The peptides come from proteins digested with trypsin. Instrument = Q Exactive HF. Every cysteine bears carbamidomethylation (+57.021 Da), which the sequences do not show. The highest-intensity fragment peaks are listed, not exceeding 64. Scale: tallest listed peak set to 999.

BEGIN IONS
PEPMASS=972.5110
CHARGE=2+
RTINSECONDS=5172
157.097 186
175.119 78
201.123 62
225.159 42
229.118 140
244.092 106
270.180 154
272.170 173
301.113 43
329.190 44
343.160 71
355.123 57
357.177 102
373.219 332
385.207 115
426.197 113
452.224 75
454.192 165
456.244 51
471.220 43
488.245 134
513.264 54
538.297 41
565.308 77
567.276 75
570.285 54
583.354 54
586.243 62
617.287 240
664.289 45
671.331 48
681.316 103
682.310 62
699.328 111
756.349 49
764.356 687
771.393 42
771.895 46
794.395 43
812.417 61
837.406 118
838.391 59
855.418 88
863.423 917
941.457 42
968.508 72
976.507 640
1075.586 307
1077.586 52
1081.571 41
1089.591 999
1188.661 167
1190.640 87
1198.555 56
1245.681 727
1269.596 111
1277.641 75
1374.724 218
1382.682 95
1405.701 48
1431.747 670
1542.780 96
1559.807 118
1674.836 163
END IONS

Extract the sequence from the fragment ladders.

The neutral mass calculated from the precursor m/z 972.5110 and charge 2+ is 1943.007 Da.

Beginning at water plus a proton (19.018), read the y ions from the C-terminus:
y1 175.119: +156.101 = R
y2 272.170: +97.051 = P
y3 373.219: +101.049 = T
y4 488.245: +115.026 = D
y5 617.287: +129.042 = E
y6 764.356: +147.069 = F
y7 863.423: +99.067 = V
y8 976.507: +113.084 = L/I
y9 1089.591: +113.084 = L/I
y10 1188.661: +99.070 = V
y11 1245.681: +57.020 = G
y12 1374.724: +129.043 = E
y13 1431.747: +57.023 = G
y14 1559.807: +128.060 = Q
y15 1674.836: +115.029 = D
The last y ion falls 269.18 short of MH+, which corresponds to a gap that fits L/I + R (order open)

Start at 1.007 (a proton) and follow the b series from the N-terminus:
b ion 157.097: +156.090 = a gap that fits R, or G + V (order open)
b ion 270.180: +113.083 = L/I
b ion 385.207: +115.027 = D
b ion 513.264: +128.057 = Q
b ion 570.285: +57.021 = G
b ion 699.328: +129.043 = E
b ion 756.349: +57.021 = G
b ion 855.418: +99.069 = V
b ion 968.508: +113.090 = L/I

Result: (156.090 Da)LDQGEGVLLVFEDTPR, incomplete where a mass is shown. Mass does not tell L from I, so L stands for either.

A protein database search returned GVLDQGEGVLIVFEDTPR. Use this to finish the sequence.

Gap 156.090 -> GV (156.090)
Total: 1943.000 Da calculated, 1943.007 Da from the precursor.

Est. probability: 0.99
Ion assignments: 157.10 b_2, 175.12 y_1, 201.12 int(LD-28), 229.12 int(LD), 244.09 int(DQ), 270.18 b_3, 272.17 y_2, 301.11 int(DQG), 343.16 int(GEGV), 357.18 int(LDQ), 373.22 y_3, 385.21 b_4, 456.24 int(VLDQ), 471.22 y_4-17, 488.25 y_4, 513.26 b_5, 570.29 b_6, 617.29 y_5, 671.33 a_7, 681.32 b_7-18, 699.33 b_7, 756.35 b_8, 764.36 y_6, 771.39 y_14-18(2+), 771.90 y_14-17(2+), 837.41 b_9-18, 838.39 b_9-17, 855.42 b_9, 863.42 y_7, 968.51 b_10, 976.51 y_8, 1089.59 y_9, 1188.66 y_10, 1245.68 y_11, 1374.72 y_12, 1431.75 y_13, 1542.78 y_14-17, 1559.81 y_14, 1674.84 y_15